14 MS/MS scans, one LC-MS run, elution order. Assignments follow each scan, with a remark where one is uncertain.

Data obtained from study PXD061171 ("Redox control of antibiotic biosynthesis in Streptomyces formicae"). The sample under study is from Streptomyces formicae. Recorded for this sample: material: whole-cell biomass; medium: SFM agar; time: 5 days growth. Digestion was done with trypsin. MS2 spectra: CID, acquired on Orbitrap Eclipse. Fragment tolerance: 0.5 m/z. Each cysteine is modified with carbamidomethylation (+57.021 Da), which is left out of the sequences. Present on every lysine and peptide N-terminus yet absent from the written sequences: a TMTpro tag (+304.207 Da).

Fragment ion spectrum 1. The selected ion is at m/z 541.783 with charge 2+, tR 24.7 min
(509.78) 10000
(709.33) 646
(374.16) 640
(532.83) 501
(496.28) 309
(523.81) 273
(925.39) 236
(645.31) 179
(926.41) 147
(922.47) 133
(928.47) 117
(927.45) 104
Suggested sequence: AM[+15.9949]ADQAR - 60%
Peak assignments: 374.16 y3, 532.83 parent-H2O^2, 709.33 b4

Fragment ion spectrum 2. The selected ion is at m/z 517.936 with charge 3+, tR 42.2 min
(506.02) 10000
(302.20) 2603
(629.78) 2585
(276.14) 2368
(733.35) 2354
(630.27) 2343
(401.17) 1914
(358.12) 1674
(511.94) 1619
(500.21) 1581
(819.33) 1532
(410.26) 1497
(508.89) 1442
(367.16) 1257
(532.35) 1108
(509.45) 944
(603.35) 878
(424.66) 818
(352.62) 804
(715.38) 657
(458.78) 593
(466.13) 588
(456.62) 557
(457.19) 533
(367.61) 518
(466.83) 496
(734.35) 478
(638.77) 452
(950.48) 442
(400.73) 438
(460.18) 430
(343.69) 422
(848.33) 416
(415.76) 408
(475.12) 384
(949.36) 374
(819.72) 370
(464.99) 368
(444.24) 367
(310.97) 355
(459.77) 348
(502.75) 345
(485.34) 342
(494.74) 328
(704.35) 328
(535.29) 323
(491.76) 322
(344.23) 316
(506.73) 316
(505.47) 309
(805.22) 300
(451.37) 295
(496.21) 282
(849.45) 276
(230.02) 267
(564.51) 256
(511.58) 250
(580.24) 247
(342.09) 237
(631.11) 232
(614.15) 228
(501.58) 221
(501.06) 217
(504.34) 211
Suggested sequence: NIATDPTGSDTR - 99%
Backbone bonds with an ion: 7 of 11 | Protein match: Glycoside hydrolase (KY5_1385c, A0A291Q4G2)
Peak assignments: 276.14 y2, 302.20 b3^2, 358.12 y7-H2O^2, 367.16 y7^2, 410.26 b5^2, 424.66 y8^2, 458.78 b6^2, 460.18 y4-H2O, 500.21 b7-H2O^2, 504.34 a2, 509.45 b7^2, 511.94 parent-H2O^3, 532.35 b2, 535.29 y5, 603.35 b3, 629.78 b10-H2O^2, 638.77 b10^2, 704.35 b4, 733.35 y7, 734.35 y7 isotope, 819.33 b5, 848.33 y8, 849.45 y8 isotope, 949.36 y9

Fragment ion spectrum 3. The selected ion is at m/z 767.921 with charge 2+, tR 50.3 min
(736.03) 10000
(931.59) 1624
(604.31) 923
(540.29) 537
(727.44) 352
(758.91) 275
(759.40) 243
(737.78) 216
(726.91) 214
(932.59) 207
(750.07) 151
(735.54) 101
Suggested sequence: LLREDAPGGM[+15.9949]R - 60%
Peak assignments: 604.31 y6, 758.91 parent-H2O^2, 931.59 b5, 932.59 b5 isotope

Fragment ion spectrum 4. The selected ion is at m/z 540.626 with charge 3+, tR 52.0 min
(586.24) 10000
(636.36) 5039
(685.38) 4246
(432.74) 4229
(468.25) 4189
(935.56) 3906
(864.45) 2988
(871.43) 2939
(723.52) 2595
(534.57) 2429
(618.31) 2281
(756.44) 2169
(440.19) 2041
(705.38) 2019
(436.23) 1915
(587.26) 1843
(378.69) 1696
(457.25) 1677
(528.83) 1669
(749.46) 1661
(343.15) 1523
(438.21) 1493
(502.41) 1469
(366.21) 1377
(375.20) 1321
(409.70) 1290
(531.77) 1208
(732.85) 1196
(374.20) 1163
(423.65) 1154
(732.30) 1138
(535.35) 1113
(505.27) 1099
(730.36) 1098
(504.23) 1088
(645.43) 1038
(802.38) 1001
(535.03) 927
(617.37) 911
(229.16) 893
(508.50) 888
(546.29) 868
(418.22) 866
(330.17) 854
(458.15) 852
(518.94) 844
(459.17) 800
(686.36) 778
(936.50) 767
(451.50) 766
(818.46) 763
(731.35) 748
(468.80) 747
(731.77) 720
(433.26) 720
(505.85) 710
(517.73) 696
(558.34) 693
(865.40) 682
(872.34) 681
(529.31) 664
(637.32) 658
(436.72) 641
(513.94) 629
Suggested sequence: EGDVLGQAQSGVR - 90%
Backbone bonds with an ion: 8 of 12
Peak assignments: 418.22 y4, 438.21 b6^2, 502.41 b7^2, 546.29 y5, 617.37 y6, 636.36 b10-H2O^2, 645.43 b10^2, 705.38 b4, 723.52 b12^2, 802.38 y8, 818.46 b5

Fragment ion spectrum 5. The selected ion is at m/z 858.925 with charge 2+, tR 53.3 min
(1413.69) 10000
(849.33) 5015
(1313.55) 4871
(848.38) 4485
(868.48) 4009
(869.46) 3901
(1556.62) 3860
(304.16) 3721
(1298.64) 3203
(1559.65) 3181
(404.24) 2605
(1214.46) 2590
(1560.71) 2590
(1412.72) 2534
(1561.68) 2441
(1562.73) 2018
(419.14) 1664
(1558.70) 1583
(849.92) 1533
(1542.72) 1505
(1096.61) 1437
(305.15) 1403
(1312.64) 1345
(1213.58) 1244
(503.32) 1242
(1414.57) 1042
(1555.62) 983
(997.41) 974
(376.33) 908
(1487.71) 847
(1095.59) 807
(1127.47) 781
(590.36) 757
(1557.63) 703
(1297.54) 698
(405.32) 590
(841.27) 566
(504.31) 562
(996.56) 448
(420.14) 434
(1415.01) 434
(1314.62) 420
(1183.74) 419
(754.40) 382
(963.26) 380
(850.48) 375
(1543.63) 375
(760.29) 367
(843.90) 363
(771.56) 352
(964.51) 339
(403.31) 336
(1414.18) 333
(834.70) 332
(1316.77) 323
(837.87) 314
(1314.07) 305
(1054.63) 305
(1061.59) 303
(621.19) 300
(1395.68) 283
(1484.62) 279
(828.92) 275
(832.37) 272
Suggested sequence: VVSYDGAVSDDER via the M+1 peak - 90%
Backbone bonds with an ion: 9 of 12
Peak assignments: 304.16 y2, 376.33 a1, 404.24 b1, 405.32 b1 isotope, 419.14 y3, 420.14 y3 isotope, 503.32 b2, 504.31 b2 isotope, 590.36 b3, 621.19 y5, 848.38 y8, 849.33 parent-H2O^2, 868.48 b5, 963.26 y9, 996.56 b7, 1095.59 b8, 1213.58 y11, 1297.54 b10, 1312.64 y12, 1395.68 b11-NH3, 1412.72 b11

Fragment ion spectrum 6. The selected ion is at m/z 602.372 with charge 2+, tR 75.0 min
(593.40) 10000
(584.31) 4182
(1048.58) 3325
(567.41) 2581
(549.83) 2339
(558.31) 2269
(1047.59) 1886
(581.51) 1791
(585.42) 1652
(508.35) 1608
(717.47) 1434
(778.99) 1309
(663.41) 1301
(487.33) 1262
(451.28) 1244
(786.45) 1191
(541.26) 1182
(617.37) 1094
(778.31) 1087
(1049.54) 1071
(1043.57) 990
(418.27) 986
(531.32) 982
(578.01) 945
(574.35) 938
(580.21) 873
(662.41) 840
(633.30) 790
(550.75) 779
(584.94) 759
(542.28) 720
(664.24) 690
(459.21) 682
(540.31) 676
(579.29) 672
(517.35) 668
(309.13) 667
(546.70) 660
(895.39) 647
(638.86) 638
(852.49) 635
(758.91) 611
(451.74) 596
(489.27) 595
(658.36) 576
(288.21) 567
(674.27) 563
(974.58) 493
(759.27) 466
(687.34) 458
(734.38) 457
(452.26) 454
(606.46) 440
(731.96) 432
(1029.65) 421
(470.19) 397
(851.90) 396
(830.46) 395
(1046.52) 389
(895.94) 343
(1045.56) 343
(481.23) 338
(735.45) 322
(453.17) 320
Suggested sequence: LVAELAGAR - 98%
Backbone bonds with an ion: 5 of 8 | Protein match: Putative secreted protein (KY5_2407, A0A291Q7E7)
Peak assignments: 418.27 b1, 470.19 y5-NH3, 487.33 y5, 489.27 a2, 517.35 b2, 593.40 parent-H2O^2, 687.34 y7, 717.47 b4, 786.45 y8, 830.46 b5, 1029.65 b8

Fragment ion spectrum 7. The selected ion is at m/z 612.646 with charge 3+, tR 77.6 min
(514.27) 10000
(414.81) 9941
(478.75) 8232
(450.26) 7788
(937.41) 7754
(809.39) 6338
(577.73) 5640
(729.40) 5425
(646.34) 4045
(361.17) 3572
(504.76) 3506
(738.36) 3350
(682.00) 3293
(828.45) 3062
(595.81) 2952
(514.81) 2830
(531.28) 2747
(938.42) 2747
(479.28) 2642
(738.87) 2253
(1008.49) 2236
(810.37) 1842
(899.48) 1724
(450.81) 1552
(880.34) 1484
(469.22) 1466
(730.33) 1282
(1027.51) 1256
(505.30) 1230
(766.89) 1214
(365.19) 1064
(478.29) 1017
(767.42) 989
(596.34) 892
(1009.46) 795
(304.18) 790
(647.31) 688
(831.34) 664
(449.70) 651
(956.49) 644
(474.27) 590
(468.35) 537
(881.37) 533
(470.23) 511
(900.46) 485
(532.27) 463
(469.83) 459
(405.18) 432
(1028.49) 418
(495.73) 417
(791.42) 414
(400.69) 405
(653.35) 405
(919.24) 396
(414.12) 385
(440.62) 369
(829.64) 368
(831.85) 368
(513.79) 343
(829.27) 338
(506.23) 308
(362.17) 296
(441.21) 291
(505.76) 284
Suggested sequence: YFNVAGAYDGLGER - 99%
Backbone bonds with an ion: 11 of 13 | Protein match: UDP-glucose 4-epimerase (KY5_0697c, A0A291Q2J6)
Peak assignments: 304.18 y2, 361.17 y3, 362.17 y3 isotope, 365.19 b3^2, 405.18 y7^2, 440.62 y8^2, 468.35 b1, 469.22 y9^2, 474.27 y4, 495.73 y10-H2O^2, 504.76 y10^2, 514.27 b7^2, 531.28 y5, 532.27 y5 isotope, 595.81 b8^2, 646.34 y6, 647.31 y6 isotope, 653.35 b9^2, 682.00 b10^2, 729.40 b3, 730.33 b3 isotope, 738.36 b11^2, 766.89 b12^2, 809.39 y7, 810.37 y7 isotope, 828.45 b4, 829.27 b4 isotope, 880.34 y8, 881.37 y8 isotope, 899.48 b5, 900.46 b5 isotope, 937.41 y9, 938.42 y9 isotope, 956.49 b6, 1008.49 y10, 1009.46 y10 isotope, 1027.51 b7, 1028.49 b7 isotope

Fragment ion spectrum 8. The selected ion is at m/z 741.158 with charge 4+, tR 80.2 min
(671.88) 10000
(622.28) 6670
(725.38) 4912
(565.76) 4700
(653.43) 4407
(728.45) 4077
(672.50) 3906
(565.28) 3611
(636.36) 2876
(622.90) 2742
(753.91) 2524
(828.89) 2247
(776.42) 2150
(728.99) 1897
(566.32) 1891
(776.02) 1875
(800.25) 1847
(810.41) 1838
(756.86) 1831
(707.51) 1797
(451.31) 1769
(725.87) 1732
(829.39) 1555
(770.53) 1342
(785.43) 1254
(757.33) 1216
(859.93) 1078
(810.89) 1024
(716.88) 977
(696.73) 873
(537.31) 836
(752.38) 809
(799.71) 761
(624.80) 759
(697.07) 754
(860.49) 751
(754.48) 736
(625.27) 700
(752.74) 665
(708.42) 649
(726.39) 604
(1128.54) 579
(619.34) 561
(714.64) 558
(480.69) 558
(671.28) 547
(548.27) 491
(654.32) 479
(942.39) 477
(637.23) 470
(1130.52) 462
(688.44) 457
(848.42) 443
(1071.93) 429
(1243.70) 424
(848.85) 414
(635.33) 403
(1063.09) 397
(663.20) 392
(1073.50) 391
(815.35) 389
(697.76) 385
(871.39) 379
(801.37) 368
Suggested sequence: TAADPEALGIVIGGSGNGEQIAANK - 99%
Backbone bonds with an ion: 12 of 24 | Protein match: Ribose-5-phosphate isomerase B (KY5_2756c, A0A291Q8M2)
Peak assignments: 451.31 y1, 537.31 b8^2, 565.28 y2, 619.34 y3-NH3, 636.36 y3, 637.23 y3 isotope, 653.43 y10^2, 671.88 b11^2, 707.51 y4, 708.42 y4 isotope, 725.38 y12^2, 728.45 b12^2, 753.91 y13^2, 756.86 b13^2, 776.42 b14-H2O^2, 785.43 b14^2, 810.41 y14^2, 828.89 b15^2, 859.93 y15^2, 871.39 b6-H2O, 942.39 b7-H2O, 1073.50 b8, 1130.52 b9, 1243.70 b10

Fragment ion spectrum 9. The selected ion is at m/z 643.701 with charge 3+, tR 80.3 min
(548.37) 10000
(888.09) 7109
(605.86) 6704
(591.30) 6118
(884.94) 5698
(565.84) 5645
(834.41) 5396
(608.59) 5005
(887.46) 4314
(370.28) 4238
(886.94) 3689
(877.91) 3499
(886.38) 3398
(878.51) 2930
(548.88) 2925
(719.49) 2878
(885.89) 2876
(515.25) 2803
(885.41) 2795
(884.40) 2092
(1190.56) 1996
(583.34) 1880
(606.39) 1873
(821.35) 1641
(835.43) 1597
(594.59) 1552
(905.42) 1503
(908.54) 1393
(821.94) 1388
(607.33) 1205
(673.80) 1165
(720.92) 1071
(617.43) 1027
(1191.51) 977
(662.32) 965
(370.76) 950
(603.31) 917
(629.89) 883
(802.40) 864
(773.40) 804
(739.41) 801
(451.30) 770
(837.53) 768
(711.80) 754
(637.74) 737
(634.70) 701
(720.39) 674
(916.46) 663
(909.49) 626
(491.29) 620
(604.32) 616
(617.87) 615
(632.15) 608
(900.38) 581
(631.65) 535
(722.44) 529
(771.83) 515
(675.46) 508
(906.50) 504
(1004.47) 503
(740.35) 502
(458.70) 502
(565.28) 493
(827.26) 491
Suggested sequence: WLDDAVADRPVVLR - 99%
Backbone bonds with an ion: 10 of 13 | Protein match: Exoenzymes regulatory protein AepA in lipid-linked oligosaccharide synthesis cluster (KY5_0439c, A0A291Q1R6)
Peak assignments: 370.28 y6^2 or y3-NH3, 491.29 b1, 548.37 y10^2, 565.28 y5-H2O, 583.34 y5, 605.86 y11^2, 637.74 parent-H2O^3, 673.80 b9^2, 719.49 b3, 720.39 b3 isotope, 739.41 y6, 740.35 y6 isotope, 771.83 b11^2, 821.35 b12^2, 834.41 b4, 835.43 b4 isotope, 837.53 y7-NH3, 877.91 b13^2, 887.46 b5-H2O, 905.42 b5, 906.50 b5 isotope, 908.54 y8-NH3, 909.49 y8-NH3 isotope, 1004.47 b6, 1190.56 b8, 1191.51 b8 isotope

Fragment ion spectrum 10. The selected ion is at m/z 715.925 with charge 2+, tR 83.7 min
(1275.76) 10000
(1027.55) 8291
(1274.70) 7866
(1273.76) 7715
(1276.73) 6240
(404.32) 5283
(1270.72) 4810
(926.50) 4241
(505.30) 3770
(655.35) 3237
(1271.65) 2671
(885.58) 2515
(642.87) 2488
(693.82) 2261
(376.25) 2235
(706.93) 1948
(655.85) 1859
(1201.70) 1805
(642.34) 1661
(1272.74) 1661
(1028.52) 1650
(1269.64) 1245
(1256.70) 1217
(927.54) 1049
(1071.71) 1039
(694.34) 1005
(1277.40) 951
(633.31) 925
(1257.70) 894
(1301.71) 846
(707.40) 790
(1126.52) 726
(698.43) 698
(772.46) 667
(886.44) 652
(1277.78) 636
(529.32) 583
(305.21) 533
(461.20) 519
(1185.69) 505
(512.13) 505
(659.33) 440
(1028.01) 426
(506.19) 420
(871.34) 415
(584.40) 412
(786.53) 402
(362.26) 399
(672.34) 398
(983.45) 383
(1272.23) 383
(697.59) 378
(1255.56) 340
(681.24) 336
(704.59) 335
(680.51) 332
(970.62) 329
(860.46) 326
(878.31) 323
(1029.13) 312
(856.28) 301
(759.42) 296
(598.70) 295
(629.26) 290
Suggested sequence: VTPLGLWNAR - 99%
Backbone bonds with an ion: 7 of 9 | Protein match: DNA 3'-5' helicase (KY5_3639c, A0A291QB03)
Peak assignments: 376.25 a1, 404.32 b1, 505.30 b2, 506.19 b2 isotope, 529.32 y4-NH3, 584.40 b3-H2O, 642.34 y5-NH3, 659.33 y5, 697.59 b4-H2O, 706.93 parent-H2O^2, 772.46 b5, 885.58 b6, 886.44 b6 isotope, 926.50 y8, 927.54 y8 isotope, 1027.55 y9, 1071.71 b7, 1185.69 b8, 1256.70 b9, 1257.70 b9 isotope

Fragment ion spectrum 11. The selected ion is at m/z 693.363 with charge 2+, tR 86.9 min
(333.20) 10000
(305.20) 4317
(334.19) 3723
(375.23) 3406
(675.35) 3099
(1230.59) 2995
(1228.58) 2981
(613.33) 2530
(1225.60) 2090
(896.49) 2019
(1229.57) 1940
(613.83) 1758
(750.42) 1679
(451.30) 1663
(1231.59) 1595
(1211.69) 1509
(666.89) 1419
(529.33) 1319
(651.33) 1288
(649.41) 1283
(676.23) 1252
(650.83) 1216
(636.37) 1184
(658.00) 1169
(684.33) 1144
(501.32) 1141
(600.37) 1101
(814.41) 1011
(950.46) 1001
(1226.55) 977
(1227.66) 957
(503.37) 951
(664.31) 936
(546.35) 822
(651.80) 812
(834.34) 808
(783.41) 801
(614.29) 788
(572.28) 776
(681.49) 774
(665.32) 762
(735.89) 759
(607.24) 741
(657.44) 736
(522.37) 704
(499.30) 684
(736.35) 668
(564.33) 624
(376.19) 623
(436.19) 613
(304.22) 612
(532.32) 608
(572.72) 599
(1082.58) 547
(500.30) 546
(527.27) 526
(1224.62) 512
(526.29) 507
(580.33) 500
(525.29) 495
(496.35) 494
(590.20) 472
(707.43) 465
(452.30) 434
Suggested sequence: MAEFIWER - 90%
Backbone bonds with an ion: 6 of 7 | Protein match: Cyclopropane-fatty-acyl-phospholipid synthase (KY5_3287c, A0A291QA03)
Peak assignments: 304.22 y2, 436.19 b1, 636.37 b3, 684.33 parent-H2O^2, 750.42 y5, 783.41 b4, 896.49 b5, 950.46 y7, 1082.58 b6, 1211.69 b7

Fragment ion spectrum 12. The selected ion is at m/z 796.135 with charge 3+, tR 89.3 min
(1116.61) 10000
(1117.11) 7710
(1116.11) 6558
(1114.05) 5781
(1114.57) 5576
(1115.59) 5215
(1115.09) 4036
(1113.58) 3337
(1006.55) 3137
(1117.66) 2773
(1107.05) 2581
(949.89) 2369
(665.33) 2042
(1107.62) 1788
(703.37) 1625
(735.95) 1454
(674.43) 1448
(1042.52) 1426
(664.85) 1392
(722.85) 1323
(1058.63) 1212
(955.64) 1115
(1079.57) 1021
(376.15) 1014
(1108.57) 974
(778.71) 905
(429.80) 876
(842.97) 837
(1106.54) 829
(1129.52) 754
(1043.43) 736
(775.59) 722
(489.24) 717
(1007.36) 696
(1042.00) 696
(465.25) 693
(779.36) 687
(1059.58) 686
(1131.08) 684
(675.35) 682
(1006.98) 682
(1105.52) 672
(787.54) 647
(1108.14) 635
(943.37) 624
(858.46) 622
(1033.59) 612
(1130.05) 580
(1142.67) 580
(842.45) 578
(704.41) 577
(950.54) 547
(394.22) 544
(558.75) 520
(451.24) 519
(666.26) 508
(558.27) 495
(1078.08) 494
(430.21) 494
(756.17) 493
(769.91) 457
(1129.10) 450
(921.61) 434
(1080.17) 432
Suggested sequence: ALGQLAAEGLVVTRPGAGVFR - 99%
Backbone bonds with an ion: 8 of 20 | Protein match: Transcriptional regulator, GntR family domain / Aspartate aminotransferase (KY5_1382c, A0A291Q3R0)
Peak assignments: 376.15 b1, 429.80 b6^2, 489.24 b2, 664.85 y13^2 or b11^2, 674.43 b4, 675.35 b4 isotope, 703.37 y7, 704.41 y7 isotope, 787.54 b5, 842.97 b14^2, 858.46 b6, 949.89 y19^2, 1006.55 y20^2, 1058.63 b8, 1107.05 b20^2

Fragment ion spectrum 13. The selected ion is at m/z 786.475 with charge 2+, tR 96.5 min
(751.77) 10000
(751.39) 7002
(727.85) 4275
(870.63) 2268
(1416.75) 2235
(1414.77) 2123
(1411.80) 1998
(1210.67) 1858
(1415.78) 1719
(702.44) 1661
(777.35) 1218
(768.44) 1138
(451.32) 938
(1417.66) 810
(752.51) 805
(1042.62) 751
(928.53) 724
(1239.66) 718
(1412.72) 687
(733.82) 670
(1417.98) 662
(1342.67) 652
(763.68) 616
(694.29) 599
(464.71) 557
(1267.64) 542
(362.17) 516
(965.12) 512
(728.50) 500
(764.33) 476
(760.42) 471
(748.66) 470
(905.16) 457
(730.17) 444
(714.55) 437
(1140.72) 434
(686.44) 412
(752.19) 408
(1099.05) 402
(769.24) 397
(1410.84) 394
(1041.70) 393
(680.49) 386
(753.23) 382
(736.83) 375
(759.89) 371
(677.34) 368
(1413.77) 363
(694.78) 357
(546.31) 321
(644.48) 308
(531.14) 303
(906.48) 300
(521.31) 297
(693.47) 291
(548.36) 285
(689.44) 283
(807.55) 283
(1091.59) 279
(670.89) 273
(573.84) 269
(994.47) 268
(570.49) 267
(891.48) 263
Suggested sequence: GPAGDLLLVVTGR - 90%
Backbone bonds with an ion: 7 of 12 | Protein match: Mycothiol-dependent maleylpyruvate isomerase metal-binding domain-containing protein (KY5_6438, A0A291QIX1)
Peak assignments: 362.17 b1, 644.48 y6, 702.44 b5, 777.35 parent-H2O^2, 870.63 y8, 928.53 b7, 1041.70 b8, 1042.62 y10, 1140.72 b9, 1210.67 y12, 1239.66 b10

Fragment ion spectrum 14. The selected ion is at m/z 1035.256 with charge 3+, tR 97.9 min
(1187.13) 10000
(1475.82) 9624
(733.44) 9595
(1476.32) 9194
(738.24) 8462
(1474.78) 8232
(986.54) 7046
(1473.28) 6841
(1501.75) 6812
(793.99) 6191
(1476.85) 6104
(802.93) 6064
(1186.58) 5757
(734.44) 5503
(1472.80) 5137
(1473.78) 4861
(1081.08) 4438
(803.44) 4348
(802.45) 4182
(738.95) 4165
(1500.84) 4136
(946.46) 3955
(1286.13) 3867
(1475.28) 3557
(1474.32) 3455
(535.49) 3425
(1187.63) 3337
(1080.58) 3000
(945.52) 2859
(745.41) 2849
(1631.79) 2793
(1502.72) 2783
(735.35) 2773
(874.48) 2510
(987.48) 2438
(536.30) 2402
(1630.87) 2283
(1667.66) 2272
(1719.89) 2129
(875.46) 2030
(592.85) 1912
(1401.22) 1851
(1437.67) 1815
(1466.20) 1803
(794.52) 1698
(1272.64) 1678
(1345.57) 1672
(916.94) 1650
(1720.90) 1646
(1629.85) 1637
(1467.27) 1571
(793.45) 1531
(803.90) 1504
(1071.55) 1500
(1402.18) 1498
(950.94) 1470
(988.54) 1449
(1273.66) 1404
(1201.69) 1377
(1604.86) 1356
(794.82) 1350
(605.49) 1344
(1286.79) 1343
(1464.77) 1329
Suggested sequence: TEPIELTLALDEPKPDGFLLAGR - 99%
Backbone bonds with an ion: 9 of 22 | Protein match: D-threo-aldose 1-dehydrogenase (KY5_0078, A0A291Q0S1)
Peak assignments: 535.49 y12^3 or b2, 733.44 y7, 734.44 y7 isotope, 738.24 y11^2, 745.41 b4, 793.45 y12-H2O^2, 802.93 y12^2, 874.48 b5, 916.94 y14^2, 945.52 y9, 1080.58 b14^2, 1186.58 b16^2, 1201.69 b8, 1272.64 b9, 1273.66 b9 isotope, 1401.22 b20^2, 1474.78 y11, 1500.84 b11, 1629.85 b12